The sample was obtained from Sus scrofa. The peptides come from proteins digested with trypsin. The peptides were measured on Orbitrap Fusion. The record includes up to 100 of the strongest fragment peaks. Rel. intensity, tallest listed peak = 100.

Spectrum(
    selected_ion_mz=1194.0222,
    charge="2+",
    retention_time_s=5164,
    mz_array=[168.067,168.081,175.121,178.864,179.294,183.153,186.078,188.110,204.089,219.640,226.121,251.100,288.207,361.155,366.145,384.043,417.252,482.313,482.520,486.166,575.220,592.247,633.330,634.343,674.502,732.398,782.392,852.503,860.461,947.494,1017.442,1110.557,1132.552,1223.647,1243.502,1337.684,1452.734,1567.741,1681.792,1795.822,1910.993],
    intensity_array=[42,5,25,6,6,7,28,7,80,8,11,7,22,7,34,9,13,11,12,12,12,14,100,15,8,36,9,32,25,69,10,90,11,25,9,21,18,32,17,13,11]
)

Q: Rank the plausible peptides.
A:
1. GDFSNANNN(deam)DNIYSQVSEELR: 95%

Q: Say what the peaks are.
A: 175.121 (y1+); 288.207 (y2+); 417.252 (y3+); 575.220 (b6-NH3+); 592.247 (b6+); 633.330 (y5+); 732.398 (y6+); 860.461 (y7+); 947.494 (y8+); 1110.557 (y9+); 1223.647 (y10+); 1337.684 (y11+); 1567.741 (y13+); 1681.792 (y14+); 1795.822 (y15+)

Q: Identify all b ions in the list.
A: b6.

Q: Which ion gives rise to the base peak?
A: Identity of m/z 633.330: y5+ - the last 5 residues (SEELR), charge 1+.

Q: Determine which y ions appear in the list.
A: y1, y2, y3, y5, y6, y7, y8, y9, y10, y11, y13, y14 and y15.